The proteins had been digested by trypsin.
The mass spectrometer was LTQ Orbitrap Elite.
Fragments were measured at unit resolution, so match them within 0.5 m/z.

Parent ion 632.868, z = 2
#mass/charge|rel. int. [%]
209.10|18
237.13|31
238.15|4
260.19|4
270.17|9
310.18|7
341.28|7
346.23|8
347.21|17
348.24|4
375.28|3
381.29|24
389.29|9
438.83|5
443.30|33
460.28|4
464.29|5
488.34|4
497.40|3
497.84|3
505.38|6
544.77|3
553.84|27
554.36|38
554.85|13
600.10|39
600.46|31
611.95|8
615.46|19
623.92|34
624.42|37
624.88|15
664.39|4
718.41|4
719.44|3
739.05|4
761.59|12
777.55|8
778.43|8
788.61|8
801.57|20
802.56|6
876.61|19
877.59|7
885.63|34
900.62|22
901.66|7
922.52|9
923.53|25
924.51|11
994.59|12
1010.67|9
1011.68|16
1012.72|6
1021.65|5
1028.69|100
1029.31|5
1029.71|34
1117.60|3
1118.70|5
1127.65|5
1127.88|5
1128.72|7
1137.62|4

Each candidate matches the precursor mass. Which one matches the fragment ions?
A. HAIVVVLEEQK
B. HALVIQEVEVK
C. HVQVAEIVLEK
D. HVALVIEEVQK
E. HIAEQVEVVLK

Best fit: C
A count of matched b and y ions gives 5 for A, 4 for B, 13 for C, 6 for D and 3 for E.

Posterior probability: 99%
Peak assignments: {"209.10": "a2", "237.13": "b2", "347.21": "b3-H2O", "389.29": "y3", "464.29": "b4", "488.34": "y4", "623.92": "precursor-H2O²⁺", "664.39": "b6", "777.55": "b7", "801.57": "y7", "802.56": "y7 iso1", "876.61": "b8", "877.59": "b8 iso1", "900.62": "y8", "901.66": "y8 iso1", "1010.67": "y9-H2O", "1011.68": "y9-NH3", "1012.72": "y9-NH3 iso1", "1028.69": "y9", "1118.70": "b10", "1127.65": "y10"}